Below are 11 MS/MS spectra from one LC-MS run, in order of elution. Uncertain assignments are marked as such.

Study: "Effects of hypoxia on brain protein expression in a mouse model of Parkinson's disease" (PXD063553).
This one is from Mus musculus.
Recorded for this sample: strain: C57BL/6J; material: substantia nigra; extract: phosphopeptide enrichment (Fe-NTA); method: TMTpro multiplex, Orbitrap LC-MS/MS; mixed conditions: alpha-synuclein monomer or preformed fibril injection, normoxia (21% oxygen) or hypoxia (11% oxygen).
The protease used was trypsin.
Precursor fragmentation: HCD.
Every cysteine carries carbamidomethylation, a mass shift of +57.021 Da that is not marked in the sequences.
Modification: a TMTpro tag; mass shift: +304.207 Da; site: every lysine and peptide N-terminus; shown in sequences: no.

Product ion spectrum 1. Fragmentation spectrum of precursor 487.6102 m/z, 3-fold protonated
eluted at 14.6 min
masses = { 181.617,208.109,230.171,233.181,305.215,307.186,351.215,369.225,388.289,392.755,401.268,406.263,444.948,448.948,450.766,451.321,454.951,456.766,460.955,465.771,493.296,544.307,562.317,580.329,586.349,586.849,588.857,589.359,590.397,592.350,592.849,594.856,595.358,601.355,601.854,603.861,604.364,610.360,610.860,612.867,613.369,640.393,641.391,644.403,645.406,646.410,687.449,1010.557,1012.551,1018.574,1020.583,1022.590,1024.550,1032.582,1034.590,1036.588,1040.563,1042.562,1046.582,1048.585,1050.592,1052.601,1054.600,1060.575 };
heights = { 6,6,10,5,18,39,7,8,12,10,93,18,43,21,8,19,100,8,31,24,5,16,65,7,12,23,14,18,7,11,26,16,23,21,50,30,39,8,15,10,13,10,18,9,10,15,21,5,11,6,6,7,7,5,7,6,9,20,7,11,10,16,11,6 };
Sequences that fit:
1. TSS(ph)PPRK (95%)
Fragment assignments: {"prec-H3PO4^3+": 454.951, "y4^2+": 401.268, "b3-H3PO4": 562.317, "y3-NH3": 687.449, "y1": 451.321, "b1": 406.263, "tag ion": 305.215, "y4-NH3^2+": 392.755, "b6-H3PO4^2+": 456.766, "internal PPR": 351.215, "y2-NH3": 590.397, "b2": 493.296}

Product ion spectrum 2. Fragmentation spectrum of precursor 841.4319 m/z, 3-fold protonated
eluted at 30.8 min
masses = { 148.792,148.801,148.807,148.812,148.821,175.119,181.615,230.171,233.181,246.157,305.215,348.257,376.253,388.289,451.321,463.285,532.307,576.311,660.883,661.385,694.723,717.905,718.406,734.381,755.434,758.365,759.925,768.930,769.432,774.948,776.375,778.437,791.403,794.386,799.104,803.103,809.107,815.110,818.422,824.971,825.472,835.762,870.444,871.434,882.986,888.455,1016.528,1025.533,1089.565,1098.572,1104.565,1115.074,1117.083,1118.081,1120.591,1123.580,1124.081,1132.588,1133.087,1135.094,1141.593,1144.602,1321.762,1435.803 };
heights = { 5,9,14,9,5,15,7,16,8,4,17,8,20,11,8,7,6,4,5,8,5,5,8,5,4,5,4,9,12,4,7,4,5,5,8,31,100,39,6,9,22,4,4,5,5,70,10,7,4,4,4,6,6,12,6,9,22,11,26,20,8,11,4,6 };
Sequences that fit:
1. ASS(ph)EDTLNKPGSASSGVAR (85%)
2. ASSEDT(ph)LNKPGSASSGVAR (10%)
Too few site-determining ions to place the modification firmly.
Fragment assignments under the best match: {"y10": 888.455, "b1": 376.253, "tag ion": 305.215, "y1": 175.119, "b9-H3PO4^2+ isotope": 769.432, "y14^2+": 824.971, "b9-H3PO4^2+": 768.930, "y11^2+ isotope": 661.385, "a1": 348.257, "b5-H3PO4": 776.375, "b2": 463.285, "b3-H3PO4": 532.307, "y11^2+": 660.883, "y10-NH3": 871.434, "y9": 791.403, "y8": 734.381, "y12^2+": 717.905, "y6": 576.311, "prec-NH3^3+": 835.762, "y2": 246.157, "y10-H2O": 870.444}

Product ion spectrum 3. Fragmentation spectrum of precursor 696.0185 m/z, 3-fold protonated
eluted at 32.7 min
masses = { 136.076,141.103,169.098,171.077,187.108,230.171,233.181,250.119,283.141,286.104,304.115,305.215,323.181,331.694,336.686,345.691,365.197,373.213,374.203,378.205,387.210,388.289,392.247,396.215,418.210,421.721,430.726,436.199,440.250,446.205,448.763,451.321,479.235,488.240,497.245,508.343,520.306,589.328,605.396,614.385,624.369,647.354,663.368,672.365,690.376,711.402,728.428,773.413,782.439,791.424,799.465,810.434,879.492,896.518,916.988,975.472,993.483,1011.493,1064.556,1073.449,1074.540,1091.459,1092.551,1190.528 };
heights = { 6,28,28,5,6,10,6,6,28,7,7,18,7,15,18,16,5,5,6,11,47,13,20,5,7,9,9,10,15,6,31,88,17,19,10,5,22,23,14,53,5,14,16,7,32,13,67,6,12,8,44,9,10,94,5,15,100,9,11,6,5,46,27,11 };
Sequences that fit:
1. SQS(ph)TTSDVPANYK (90%)
2. SQST(ph)TSDVPANYK (10%)
Too few site-determining ions to place the modification firmly.
Fragment assignments under the best match: {"b7-H3PO4": 993.483, "y5": 896.518, "y1": 451.321, "y3": 728.428, "y2": 614.385, "b7": 1091.459, "y4": 799.465, "b4-H3PO4": 690.376, "y5^2+": 448.763, "internal PAN": 283.141, "internal PA-CO": 141.103, "internal PA": 169.098, "b8-H3PO4": 1092.551, "b3-H3PO4": 589.328, "b2": 520.306, "b1": 392.247, "tag ion": 305.215, "y5-NH3^2+": 440.250, "y3-NH3": 711.402, "y4-NH3": 782.439, "b8": 1190.528, "y5-NH3": 879.492, "b5-H3PO4": 791.424, "internal TSD-H2O": 286.104, "internal TSD": 304.115, "imm Y": 136.076, "internal PANY": 446.205, "b7-H2O": 1073.449}

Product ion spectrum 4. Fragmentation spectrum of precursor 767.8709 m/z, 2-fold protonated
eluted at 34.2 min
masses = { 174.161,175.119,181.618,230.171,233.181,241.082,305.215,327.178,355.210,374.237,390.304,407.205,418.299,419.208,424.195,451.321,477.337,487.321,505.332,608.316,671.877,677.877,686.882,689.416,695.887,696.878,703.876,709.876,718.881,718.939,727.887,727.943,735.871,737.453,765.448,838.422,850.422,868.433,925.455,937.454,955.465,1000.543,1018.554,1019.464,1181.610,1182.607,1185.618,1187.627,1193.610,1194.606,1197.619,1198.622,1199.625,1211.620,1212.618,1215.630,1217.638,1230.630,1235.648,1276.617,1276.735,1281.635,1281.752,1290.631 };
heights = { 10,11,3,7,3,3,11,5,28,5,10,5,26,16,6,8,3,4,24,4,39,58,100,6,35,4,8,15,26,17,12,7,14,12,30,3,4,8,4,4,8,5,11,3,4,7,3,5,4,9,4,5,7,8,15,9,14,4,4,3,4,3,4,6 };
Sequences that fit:
1. LSPYPSS(ph)PM(ox)R (80%)
2. LSPYPS(ph)SPM(ox)R (15%)
Too few site-determining ions to place the modification firmly.
Fragment assignments under the best match: {"b4": 765.448, "y3-CH4SO": 355.210, "prec-H3PO4^2+": 718.881, "b1": 418.299, "b2": 505.332, "y3": 419.208, "prec-CH4SO^2+": 735.871, "a4": 737.453, "tag ion": 305.215, "b7-H3PO4": 1018.554, "y1": 175.119, "a1": 390.304, "b2-H2O": 487.321, "a2": 477.337, "y9-H3PO4": 1019.464}

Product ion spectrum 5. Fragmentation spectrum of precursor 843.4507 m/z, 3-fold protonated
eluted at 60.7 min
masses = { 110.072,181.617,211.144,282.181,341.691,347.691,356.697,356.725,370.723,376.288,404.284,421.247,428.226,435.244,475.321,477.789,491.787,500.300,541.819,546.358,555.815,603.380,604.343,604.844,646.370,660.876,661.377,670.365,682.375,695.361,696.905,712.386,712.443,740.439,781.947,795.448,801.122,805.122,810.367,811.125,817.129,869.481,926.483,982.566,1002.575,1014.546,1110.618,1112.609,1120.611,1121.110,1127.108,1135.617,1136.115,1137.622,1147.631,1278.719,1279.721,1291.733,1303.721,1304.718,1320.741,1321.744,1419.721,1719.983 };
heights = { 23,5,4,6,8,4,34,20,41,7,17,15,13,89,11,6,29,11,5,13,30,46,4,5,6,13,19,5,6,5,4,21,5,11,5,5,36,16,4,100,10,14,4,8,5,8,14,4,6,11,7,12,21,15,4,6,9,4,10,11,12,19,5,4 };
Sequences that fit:
1. VAAGHELQPLAIVDQRPS(ph)SR (60%)
2. VAAGHELQPLAIVDQRPSS(ph)R (35%)
Too few site-determining ions to place the modification firmly.
Fragment assignments under the best match: {"b6^2+": 435.244, "b4": 603.380, "b5^2+": 370.723, "y6-H3PO4^2+": 356.697, "b8^2+": 555.815, "b7^2+": 491.787, "imm H": 110.072, "y6-H3PO4": 712.386, "b1": 404.284, "b6": 869.481, "b8": 1110.618, "b3": 546.358, "y4-H3PO4": 428.226, "b5": 740.439, "b2": 475.321, "b7": 982.566, "a1": 376.288, "internal PLA": 282.181, "a5": 712.443, "b9^2+ isotope": 604.844, "y6": 810.367, "y8-H3PO4": 926.483, "internal PL": 211.144, "b9^2+": 604.343}

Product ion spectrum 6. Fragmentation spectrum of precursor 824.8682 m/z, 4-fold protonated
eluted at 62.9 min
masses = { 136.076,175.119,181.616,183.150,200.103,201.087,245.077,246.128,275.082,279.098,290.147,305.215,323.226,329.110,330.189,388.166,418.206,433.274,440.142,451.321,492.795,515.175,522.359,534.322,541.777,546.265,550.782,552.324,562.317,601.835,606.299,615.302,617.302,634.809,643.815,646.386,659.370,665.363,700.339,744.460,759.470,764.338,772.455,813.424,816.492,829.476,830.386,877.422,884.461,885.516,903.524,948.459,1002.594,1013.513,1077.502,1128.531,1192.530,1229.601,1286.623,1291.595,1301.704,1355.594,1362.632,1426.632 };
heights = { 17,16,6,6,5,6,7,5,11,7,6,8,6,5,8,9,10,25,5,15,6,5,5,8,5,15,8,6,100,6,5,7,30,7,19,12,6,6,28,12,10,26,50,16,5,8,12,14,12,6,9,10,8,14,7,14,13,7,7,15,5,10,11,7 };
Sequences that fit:
1. QEPLGS(ph)DSEGVNCLAYDEAIM(ox)AQQDR (80%)
2. QEPLGSDS(ph)EGVNCLAYDEAIM(ox)AQQDR (20%)
Too few site-determining ions to place the modification firmly.
Fragment assignments under the best match: {"b2": 562.317, "b4": 772.455, "y5": 617.302, "y6-CH4SO": 700.339, "y6": 764.338, "b1": 433.274, "imm Y": 136.076, "y7-CH4SO": 813.424, "y1": 175.119, "y4": 546.265, "y11-CH4SO": 1291.595, "y7": 877.422, "y10-CH4SO": 1128.531, "y10": 1192.530, "y8-CH4SO": 884.461, "a4": 744.460, "internal NC": 275.082, "y12-CH4SO": 1362.632, "y3": 418.206, "y8": 948.459, "y11": 1355.594, "internal NCL": 388.166, "a2": 534.322, "tag ion": 305.215, "b5": 829.476, "internal DE": 245.077, "y12": 1426.632, "internal YD": 279.098, "b10-H3PO4": 1286.623, "b9-H3PO4": 1229.601, "y9": 1077.502, "internal EA": 201.087, "y2": 290.147, "b3": 659.370, "internal AQ": 200.103}

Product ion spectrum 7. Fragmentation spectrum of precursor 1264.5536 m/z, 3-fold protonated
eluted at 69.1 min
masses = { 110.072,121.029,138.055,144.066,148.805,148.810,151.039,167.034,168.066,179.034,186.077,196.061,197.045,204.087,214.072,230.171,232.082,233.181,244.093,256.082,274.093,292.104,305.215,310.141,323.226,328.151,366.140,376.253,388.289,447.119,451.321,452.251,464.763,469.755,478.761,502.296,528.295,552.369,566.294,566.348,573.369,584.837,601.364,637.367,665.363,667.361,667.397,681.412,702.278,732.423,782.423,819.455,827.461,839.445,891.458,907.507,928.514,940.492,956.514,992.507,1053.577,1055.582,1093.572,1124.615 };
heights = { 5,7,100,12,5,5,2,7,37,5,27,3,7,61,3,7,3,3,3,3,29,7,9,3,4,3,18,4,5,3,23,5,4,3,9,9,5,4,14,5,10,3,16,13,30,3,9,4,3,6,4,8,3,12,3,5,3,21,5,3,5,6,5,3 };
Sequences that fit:
1. M(ox)NVPETM(ox)NEVLDMS(ph)DDEGEDAITGDTDK (55%)
2. M(ox)NVPETMNEVLDM(ox)S(ph)DDEGEDAITGDTDK (30%)
Too few site-determining ions to place the modification firmly.
Fragment assignments under the best match: {"b3": 665.363, "y1": 451.321, "y6": 940.492, "b3-CH4SO": 601.364, "b2": 566.294, "a3": 637.367, "y5": 839.445, "tag ion": 305.215, "y3": 667.397, "b2-CH4SO": 502.296, "y2": 566.348, "b1": 452.251, "y7": 1053.577, "y4": 782.423, "b5": 891.458, "b6-CH4SO": 928.514, "internal PET": 328.151, "b6": 992.507, "y8": 1124.615, "b5-CH4SO": 827.461, "internal PET-H2O": 310.141}

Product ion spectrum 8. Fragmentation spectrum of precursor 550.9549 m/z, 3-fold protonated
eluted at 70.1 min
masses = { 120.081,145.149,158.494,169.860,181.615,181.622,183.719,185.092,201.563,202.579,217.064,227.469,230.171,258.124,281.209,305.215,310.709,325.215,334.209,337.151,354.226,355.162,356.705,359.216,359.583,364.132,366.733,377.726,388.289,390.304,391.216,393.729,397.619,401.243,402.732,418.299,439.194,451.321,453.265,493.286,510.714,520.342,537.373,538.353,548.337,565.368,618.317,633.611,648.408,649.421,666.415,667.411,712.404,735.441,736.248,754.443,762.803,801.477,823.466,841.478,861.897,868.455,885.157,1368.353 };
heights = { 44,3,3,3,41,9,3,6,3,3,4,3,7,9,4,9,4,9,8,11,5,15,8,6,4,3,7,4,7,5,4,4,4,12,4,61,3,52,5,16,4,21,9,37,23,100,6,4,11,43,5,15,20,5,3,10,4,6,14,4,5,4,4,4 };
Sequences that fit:
1. LFM(ox)SSFS(ph)K (85%)
2. LFM(ox)SS(ph)FSK (10%)
Too few site-determining ions to place the modification firmly.
Fragment assignments under the best match: {"b2": 565.368, "b1": 418.299, "y1": 451.321, "imm F": 120.081, "y2-H3PO4": 520.342, "b3": 712.404, "y3-H3PO4": 667.411, "b3-CH4SO": 648.408, "y4-H3PO4": 754.443, "a2": 537.373, "tag ion": 305.215, "y3-H3PO4^2+": 334.209, "y2": 618.317, "b4-CH4SO": 735.441, "a1": 390.304, "b5-H2O": 868.455, "y4-H3PO4^2+": 377.726, "y5-H3PO4": 841.478}

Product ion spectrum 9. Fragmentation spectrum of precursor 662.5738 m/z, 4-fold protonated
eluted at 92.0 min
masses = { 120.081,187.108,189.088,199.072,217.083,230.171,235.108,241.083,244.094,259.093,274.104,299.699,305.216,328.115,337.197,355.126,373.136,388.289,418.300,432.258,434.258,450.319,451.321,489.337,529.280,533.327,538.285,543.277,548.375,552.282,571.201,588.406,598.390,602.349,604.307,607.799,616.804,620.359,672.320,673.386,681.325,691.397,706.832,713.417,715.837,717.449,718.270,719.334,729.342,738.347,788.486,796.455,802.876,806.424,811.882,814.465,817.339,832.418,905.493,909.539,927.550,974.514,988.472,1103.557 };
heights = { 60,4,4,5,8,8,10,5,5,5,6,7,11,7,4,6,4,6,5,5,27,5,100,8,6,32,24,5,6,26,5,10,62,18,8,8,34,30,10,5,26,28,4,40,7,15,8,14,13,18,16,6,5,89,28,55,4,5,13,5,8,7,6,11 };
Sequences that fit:
1. EVSADVS(ph)EEENFLTDFK (99%)
Fragment assignments: {"y1": 451.321, "b5": 806.424, "y2": 598.390, "imm F": 120.081, "y4": 814.465, "y3": 713.417, "b2": 533.327, "b3": 620.359, "b4": 691.397, "b1": 434.258, "b3-H2O": 602.349, "b6": 905.493, "b8-H3PO4": 1103.557, "tag ion": 305.216, "internal TD": 217.083, "y5": 927.550, "b7-H3PO4": 974.514, "y2^2+": 299.699, "internal EEN-H2O": 355.126, "y4-H2O": 796.455, "internal SAD": 274.104, "internal TD-H2O": 199.072, "internal EE-H2O": 241.083, "internal EN": 244.094, "y5-H2O": 909.539, "internal EE": 259.093, "b4-H2O": 673.386, "internal VS": 187.108, "internal EEN": 373.136, "internal TD-CO": 189.088}

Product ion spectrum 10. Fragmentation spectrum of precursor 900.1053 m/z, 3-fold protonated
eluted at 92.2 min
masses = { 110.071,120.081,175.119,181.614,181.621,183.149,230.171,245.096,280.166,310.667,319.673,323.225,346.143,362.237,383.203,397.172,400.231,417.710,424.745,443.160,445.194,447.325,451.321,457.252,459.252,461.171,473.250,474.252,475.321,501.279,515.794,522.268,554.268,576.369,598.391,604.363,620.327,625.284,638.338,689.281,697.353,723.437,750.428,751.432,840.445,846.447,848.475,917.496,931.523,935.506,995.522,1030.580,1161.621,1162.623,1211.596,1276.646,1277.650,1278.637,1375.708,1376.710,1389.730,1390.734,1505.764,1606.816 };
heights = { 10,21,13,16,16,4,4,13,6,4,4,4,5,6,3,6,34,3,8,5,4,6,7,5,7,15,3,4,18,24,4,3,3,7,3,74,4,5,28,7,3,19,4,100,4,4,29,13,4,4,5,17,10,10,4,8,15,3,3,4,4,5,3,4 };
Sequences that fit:
1. GLEFPM(ox)TDLDMLS(ph)PIHTPQR (99%)
Fragment assignments: {"b4": 751.432, "b3": 604.363, "y3": 400.231, "y5": 638.338, "y4": 501.279, "imm F": 120.081, "a4": 723.437, "b2": 475.321, "y9-H3PO4": 1030.580, "internal PM(ox)TD": 461.171, "internal PM(ox)": 245.096, "y1": 175.119, "y8-H3PO4": 917.496, "y10-H3PO4 isotope": 1162.623, "y10-H3PO4": 1161.621, "imm H": 110.071, "y11-H3PO4": 1276.646, "y7^2+": 424.745, "internal PM(ox)TDLD": 689.281, "a3": 576.369, "y8-H3PO4^2+": 459.252, "b1": 362.237, "a2": 447.325, "internal PM(ox)T": 346.143, "b6": 995.522, "y12-H3PO4 isotope": 1390.734, "y5^2+": 319.673, "b10-CH4SO isotope": 1376.710, "y5-H2O^2+": 310.667, "internal TDLD": 445.194, "y12-H3PO4": 1389.730, "b8": 1211.596, "b6-CH4SO": 931.523, "y9-H3PO4^2+": 515.794, "y5-H2O": 620.327, "b10-CH4SO": 1375.708, "y3-NH3": 383.203}

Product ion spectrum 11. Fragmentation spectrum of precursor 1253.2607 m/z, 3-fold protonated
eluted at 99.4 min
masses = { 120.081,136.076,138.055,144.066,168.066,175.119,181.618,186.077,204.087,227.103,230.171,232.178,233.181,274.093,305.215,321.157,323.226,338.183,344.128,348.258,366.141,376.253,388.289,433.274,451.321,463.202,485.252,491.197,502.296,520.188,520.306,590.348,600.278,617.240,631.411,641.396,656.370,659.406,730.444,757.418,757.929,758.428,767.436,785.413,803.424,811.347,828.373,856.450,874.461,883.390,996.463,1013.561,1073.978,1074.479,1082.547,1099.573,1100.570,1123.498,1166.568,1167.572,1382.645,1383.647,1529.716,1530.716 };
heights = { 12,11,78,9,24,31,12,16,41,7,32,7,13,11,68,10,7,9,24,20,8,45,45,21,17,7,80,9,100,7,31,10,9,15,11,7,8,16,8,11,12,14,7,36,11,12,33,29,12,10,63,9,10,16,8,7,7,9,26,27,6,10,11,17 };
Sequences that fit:
1. AGS(ph)PGEAPEKPPFCDFSEGLPAPMDFYR (99%)
Fragment assignments: {"b3-H3PO4": 502.296, "y3": 485.252, "tag ion": 305.215, "y8": 996.463, "b1": 376.253, "b6-H3PO4": 785.413, "y6": 828.373, "y1": 175.119, "b7-H3PO4": 856.450, "y10 isotope": 1167.572, "y10": 1166.568, "internal PMD": 344.128, "b2": 433.274, "a1": 348.258, "y13 isotope": 1530.716, "internal PEK": 659.406, "internal PPFCD": 617.240, "b10-H3PO4^2+ isotope": 758.428, "imm F": 120.081, "y6-NH3": 811.347, "b10-H3PO4^2+": 757.929, "y13": 1529.716, "imm Y": 136.076, "y12 isotope": 1383.647, "y2-NH3": 321.157, "b6": 883.390, "b3": 600.278, "y2": 338.183, "internal PMDF": 491.197, "internal APEK": 730.444, "b5-H3PO4": 656.370, "b9-H3PO4": 1082.547, "internal PEK-H2O": 641.396, "internal PFCD": 520.188, "internal PE": 227.103, "y12": 1382.645}